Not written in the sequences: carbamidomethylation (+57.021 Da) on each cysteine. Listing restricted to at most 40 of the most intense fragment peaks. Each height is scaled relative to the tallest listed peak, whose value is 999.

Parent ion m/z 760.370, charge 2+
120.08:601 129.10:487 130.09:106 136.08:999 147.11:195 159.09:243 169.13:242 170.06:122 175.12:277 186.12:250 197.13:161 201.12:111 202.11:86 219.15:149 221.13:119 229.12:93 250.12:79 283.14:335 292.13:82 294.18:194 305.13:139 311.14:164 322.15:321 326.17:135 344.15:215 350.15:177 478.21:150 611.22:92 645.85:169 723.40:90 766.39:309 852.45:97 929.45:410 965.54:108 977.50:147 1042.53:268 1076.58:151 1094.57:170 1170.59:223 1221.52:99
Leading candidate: WYQLYGNTFTAR (highly likely)
Modified residues: none | Measured neutral mass: 1518.725 Da | Order not fixed by the main ion series: W1-Y2, G6-A11
Assigned peaks:
120.08 601 imm(F)
129.10 487 unassigned
130.09 106 unassigned
136.08 999 imm(Y)
147.11 195 unassigned
159.09 243 imm(W)
169.13 242 unassigned
170.06 122 unassigned
175.12 277 y1
186.12 250 unassigned
197.13 161 unassigned
201.12 111 unassigned
202.11 86 unassigned
219.15 149 unassigned
221.13 119 unassigned
229.12 93 unassigned
250.12 79 unassigned
283.14 335 unassigned
292.13 82 int. YQ
294.18 194 unassigned
305.13 139 unassigned
311.14 164 unassigned
322.15 321 a2
326.17 135 unassigned
344.15 215 unassigned
350.15 177 b2
478.21 150 b3
611.22 92 unassigned
645.85 169 unassigned
723.40 90 unassigned
766.39 309 y7
852.45 97 unassigned
929.45 410 y8
965.54 108 unassigned
977.50 147 unassigned
1042.53 268 y9
1076.58 151 unassigned
1094.57 170 unassigned
1170.59 223 y10
1221.52 99 unassigned

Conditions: The specimen is from Ectocarpus siliculosus. The enzyme used for digestion was trypsin. The spectra come from Q Exactive HF-X, and fragmentation was by HCD.